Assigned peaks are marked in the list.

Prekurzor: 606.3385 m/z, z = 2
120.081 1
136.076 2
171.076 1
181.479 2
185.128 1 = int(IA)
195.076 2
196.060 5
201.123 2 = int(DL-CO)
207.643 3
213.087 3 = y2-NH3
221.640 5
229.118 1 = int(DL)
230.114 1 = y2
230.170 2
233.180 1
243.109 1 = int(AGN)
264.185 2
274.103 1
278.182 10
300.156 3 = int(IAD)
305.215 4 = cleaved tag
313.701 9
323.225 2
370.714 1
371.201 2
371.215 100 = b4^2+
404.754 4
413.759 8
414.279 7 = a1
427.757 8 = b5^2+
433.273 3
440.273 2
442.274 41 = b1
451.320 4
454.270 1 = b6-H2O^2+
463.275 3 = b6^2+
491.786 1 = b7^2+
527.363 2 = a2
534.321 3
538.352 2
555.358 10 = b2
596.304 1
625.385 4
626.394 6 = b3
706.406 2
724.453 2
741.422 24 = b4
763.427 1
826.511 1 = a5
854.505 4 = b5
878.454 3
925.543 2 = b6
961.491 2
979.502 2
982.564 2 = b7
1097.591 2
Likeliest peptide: [TMTpro]-HIADLAGNP 0.99
Error: -0.5 ppm
Backbone bonds with an ion: 7 of 8
Neutral mass: 1210.662 Da
Termini: one end was not made by the enzyme
Residues the ladder does not order: N8-P9

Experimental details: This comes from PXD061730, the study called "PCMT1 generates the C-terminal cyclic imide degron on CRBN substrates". Species listed for the study: Homo sapiens and Mus musculus. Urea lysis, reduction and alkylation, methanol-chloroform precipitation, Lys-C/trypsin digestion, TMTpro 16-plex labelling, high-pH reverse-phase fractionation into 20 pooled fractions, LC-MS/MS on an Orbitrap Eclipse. The sample: run type: fraction series; material: hippocampus; tmt channels: wild type and Crbn knockout mice (4 each); fraction: 4. The protease here was trypsin. Run on Orbitrap Eclipse, fragmented with HCD.